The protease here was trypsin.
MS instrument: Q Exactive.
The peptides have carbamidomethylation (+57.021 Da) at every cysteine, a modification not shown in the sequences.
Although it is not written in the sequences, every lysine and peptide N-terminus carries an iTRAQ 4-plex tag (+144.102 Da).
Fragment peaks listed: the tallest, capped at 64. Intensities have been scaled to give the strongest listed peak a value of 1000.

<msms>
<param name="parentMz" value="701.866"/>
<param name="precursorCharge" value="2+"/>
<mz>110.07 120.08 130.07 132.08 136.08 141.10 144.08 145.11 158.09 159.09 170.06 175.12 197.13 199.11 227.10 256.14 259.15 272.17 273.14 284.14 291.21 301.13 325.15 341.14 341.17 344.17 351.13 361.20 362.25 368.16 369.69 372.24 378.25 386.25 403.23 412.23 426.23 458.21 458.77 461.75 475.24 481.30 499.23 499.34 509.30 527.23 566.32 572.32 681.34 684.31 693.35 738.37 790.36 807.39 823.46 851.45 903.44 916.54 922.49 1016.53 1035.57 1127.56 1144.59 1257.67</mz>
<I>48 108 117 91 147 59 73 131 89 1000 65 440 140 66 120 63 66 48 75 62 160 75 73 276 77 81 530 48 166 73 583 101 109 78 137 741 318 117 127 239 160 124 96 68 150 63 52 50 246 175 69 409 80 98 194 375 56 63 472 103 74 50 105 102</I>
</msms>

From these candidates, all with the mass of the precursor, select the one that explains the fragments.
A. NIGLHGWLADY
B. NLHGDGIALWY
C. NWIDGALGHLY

B, that is, NLHGDGIALWY. Count of matched b and y ions: 6 for A, 15 for B and 2 for C.

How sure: strong, 85%
Alternative assignments: NLHGDGLAIWY (very weak, 15%)
Fragment ions (top candidate): imm H (110.07), imm Y (136.08), cleaved tag (145.11), imm W (159.09), b1 (259.15), b5^2 (341.17), y2 (368.16), b6^2 (369.69), b2 (372.24), b7^2 (426.23), b8^2 (461.75), a3 (481.30), b3 (509.30), b4 (566.32), b5 (681.34), parent-17^2 (693.35), b6 (738.37), a7 (823.46), b7 (851.45), b8 (922.49), b9 (1035.57), y10 (1144.59)